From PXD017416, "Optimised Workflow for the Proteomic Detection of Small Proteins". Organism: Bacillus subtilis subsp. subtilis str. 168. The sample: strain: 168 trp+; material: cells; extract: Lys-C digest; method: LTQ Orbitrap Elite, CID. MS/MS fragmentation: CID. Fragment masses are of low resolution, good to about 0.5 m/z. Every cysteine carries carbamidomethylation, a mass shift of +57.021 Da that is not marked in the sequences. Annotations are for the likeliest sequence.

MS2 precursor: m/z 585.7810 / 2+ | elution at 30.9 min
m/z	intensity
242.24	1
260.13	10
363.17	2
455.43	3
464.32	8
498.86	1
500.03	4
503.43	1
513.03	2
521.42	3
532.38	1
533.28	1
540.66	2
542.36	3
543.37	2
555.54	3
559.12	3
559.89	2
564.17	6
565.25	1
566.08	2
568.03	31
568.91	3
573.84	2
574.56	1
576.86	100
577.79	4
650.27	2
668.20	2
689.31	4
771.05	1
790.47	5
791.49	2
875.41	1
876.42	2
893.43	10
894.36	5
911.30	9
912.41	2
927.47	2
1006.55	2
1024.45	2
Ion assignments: 260.13 (y2); 689.31 (y5); 790.47 (y6); 464.32 (y7^2+); 521.42 (y8^2+); 668.20 (b5); 911.30 (b7); 363.17 (b3-H2O); 893.43 (b7-H2O); 576.86 (p-H2O^2+); 791.49 (y6 M+1); 912.41 (b7 M+1)
Match: ENHTWQDIK
Confidence: firm
Modifications: none; Theoretical neutral mass: 1169.5465 Da; Explained intensity: 62%; Bonds covered: 6 of 8; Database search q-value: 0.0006; Taxon: Bacillus subtilis; Neutral mass: 1169.547 Da